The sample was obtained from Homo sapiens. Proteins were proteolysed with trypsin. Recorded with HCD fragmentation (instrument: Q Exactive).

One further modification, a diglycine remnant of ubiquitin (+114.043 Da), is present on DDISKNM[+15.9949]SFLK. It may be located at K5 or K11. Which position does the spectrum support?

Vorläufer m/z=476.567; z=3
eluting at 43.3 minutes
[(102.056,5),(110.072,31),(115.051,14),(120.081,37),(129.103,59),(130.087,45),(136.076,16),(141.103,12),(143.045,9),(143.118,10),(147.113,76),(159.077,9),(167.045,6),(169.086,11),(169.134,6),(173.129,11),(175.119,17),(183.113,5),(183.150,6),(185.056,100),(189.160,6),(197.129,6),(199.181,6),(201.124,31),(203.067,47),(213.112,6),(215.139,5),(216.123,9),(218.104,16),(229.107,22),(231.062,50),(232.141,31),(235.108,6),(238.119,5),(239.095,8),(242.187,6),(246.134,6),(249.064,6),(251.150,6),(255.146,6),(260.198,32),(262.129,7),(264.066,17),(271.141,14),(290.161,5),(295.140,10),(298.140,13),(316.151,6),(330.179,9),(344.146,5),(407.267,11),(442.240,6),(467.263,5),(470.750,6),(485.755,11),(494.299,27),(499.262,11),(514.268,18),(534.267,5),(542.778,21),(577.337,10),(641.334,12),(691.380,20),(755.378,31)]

The modification is assigned to K5: DDISK[+114.0429]NM[+15.9949]SFLK. Ion evidence (y1 at 147.113, y2 at 260.198 and y4 at 494.299) fits K5, not K11.

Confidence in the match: confident
Labelled peaks: y1 (147.113), y1-H2O (129.103), b2 (231.062), a2 (203.067), y1-NH3 (130.087), immonium F (120.081), y2 (260.198), y6 (755.378), y4 (494.299), y8(2+) (542.778), y6-CH4SO (691.380), y5 (641.334), y7(2+) (499.262), y3 (407.267), y5-CH4SO (577.337), a3 (316.151), y2-H2O (242.187), b3 (344.146), y7-CH4SO(2+) (467.263), y8-NH3(2+) (534.267)